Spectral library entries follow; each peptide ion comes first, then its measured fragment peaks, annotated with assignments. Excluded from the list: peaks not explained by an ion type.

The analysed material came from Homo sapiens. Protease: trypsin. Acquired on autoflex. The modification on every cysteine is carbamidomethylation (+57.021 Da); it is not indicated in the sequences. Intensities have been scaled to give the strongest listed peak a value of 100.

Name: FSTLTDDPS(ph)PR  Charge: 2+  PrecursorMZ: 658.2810
[235.106,14] [b2]
[336.153,12] [b3]
[536.221,51] [y4]
[867.316,100] [y7]
[980.401,10] [y8]
Match confidence: 99%

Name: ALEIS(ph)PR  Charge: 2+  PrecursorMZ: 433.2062
[272.170,8] [y2]
[314.171,2] [b3]
[341.188,4] [y3-H3PO4]
[384.217,17] [p-H3PO4++]
[439.167,8] [y3]
[454.276,30] [y4-H3PO4]
[552.252,8] [y4]
[583.317,100] [y5-H3PO4]
[663.283,25] [y5-H2O]
[681.293,31] [y5]
[696.407,3] [y6-H3PO4]
[794.376,5] [y6]
Match confidence: 99%